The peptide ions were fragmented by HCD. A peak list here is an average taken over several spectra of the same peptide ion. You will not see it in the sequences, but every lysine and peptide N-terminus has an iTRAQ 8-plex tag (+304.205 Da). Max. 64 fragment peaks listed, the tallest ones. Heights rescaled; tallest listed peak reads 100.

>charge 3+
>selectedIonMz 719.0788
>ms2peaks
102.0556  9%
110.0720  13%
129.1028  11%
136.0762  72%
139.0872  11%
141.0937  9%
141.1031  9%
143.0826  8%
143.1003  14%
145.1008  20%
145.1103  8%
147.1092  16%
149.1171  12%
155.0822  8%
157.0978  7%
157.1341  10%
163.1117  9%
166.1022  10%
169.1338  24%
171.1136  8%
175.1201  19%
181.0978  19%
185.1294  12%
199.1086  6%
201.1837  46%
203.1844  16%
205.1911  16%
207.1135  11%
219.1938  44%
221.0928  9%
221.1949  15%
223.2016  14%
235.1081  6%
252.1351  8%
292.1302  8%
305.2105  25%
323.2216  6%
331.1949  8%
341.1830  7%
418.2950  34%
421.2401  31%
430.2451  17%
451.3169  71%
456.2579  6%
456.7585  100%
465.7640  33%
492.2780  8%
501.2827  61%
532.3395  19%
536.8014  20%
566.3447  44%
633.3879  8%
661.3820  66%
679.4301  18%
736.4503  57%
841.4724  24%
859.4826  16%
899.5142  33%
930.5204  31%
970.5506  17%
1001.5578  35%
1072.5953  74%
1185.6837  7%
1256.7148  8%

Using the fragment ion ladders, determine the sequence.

The precursor at m/z 719.0788 with charge 3+ has a neutral mass of 2154.215 Da.

With water plus a proton (19.018) as the starting point, the y ladder from the C-terminus reads:
y1 451.3169: +432.2991 = K(+304.21)
y2 566.3447: +115.0278 = D
y3 679.4301: +113.0854 = L/I
y4 736.4503: +57.0202 = G
y5 899.5142: +163.0639 = Y
y6 970.5506: +71.0364 = A
Going from the last y ion to the whole peptide (MH+): 1184.67 = an unread stretch

b ions read from the N-terminal end; the starting point is a proton (1.007):
b1 418.2950: +417.2877 = L/I with the terminal +304.21
b2 532.3395: +114.0445 = N
b3 661.3820: +129.0425 = E
b5 859.4826: +198.1006 = possibly P + T
b6 930.5204: +71.0378 = A
b7 1001.5578: +71.0374 = A
b8 1072.5953: +71.0375 = A
b9 1185.6837: +113.0884 = L/I
b10 1256.7148: +71.0311 = A

Partial sequence: LNE[gap 198.1006]AAALAYGLDK. Any L could be I.

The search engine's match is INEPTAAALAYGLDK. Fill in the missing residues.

Gap 198.1006 -> PT (198.100)
Peptide mass: 2154.215 Da (calculated).

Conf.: 99%
Peak annotations: 102.0556 immonium E | 136.0762 immonium Y | 143.0826 int(AA) | 157.1341 int(AL-CO) | 171.1136 int(GL) | 181.0978 int(PT-H2O) | 185.1294 int(AL) | 199.1086 int(PT) | 207.1135 int(AY-CO) | 221.0928 int(YG) | 235.1081 int(AY) | 292.1302 int(AYG) | 305.2105 tag ion | 341.1830 int(PTAA) | 418.2950 b1 | 451.3169 y1 | 532.3395 b2 | 566.3447 y2 | 633.3879 a3 | 661.3820 b3 | 679.4301 y3 | 736.4503 y4 | 841.4724 b5-H2O | 859.4826 b5 | 899.5142 y5 | 930.5204 b6 | 970.5506 y6 | 1001.5578 b7 | 1072.5953 b8 | 1185.6837 b9 | 1256.7148 b10